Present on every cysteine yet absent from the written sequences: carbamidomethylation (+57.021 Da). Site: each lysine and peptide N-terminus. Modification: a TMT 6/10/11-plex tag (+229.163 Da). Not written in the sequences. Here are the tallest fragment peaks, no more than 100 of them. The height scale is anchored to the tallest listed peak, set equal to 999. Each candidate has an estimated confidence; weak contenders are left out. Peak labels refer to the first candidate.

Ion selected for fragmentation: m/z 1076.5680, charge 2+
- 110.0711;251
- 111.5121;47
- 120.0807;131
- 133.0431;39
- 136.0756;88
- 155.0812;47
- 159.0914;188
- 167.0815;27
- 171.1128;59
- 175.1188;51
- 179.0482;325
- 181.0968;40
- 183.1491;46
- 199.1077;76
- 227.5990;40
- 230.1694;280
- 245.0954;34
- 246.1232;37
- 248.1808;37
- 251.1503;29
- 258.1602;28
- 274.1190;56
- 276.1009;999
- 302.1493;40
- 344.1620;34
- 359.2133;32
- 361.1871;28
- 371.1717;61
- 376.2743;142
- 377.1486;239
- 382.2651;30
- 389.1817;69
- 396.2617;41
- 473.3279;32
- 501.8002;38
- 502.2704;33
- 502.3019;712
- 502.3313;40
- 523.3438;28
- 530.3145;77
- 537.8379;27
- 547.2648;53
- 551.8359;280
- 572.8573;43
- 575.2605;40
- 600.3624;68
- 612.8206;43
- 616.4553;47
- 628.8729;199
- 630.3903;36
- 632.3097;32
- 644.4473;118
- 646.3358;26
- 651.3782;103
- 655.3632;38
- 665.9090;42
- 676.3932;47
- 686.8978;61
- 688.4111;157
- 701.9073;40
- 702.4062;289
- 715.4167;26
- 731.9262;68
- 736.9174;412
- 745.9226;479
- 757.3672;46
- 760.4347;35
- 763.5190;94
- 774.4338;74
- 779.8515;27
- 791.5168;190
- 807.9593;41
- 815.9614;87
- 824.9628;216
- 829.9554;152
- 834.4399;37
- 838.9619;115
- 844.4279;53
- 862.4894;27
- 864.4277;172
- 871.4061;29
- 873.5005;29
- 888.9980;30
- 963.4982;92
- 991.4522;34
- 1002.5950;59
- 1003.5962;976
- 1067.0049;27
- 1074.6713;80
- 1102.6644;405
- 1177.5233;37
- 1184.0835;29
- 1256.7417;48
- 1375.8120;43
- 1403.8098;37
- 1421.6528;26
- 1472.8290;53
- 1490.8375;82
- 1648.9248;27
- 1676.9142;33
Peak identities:
- 179.0482: y1
- 276.1009: y2
- 377.1486: y3
- 644.4473: b2
- 791.5168: b3
- 1003.5962: b5
- 1102.6644: b6
- 600.3624: b7++
- 1256.7417: b8
- 628.8729: b8++
- 1403.8098: b9
- 702.4062: b9++
- 1490.8375: b10
- 745.9226: b10++
- 1676.9142: b11
- 838.9619: b11++
- 1472.8290: b10-H2O
- 736.9174: b10-H2O++
- 829.9554: b11-H2O++
- 616.4553: a2
- 763.5190: a3
- 1074.6713: a6
- 1375.8120: a9
- 1648.9248: a11
- 155.0812: int PG
- 171.1128: int TP-CO
- 181.0968: int TP-H2O
- 199.1077: int TP
- 246.1232: int SW-CO
- 274.1190: int SW
- 302.1493: int PGF
- 389.1817: int PGFS
- 575.2605: int PGFSW
- 120.0807: imm. F
- 133.0431: imm. C(cam)
- 159.0914: imm. W
- 230.1694: tag ion
ID: GKFPDVPGFSWVTPC [0.99]
Elemental formula: C96[13C]8H152N20[15N]2O25S
Calculated monoisotopic mass: 2151.1229 Da
Mass error: -0.7 ppm
Share of listed intensity explained: 60%
Bonds covered: 12 of 14
Source protein: Arginase-1 (Arg1, Q61176)
Residues: 154-168
Protein's organism: Mus musculus
Neutral mass: 2151.121 Da
Peptide ends: one end was not made by the enzyme
Order taken from the database: G1-K2, P4-D5

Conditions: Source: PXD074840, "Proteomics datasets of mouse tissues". The sample material stems from Mus musculus. Sample conditions: strain: C57BL/6N; sex: male and female mixed in TMT set. Proteins were proteolysed with trypsin. Spectra from Orbitrap Exploris 240, fragmentation method HCD.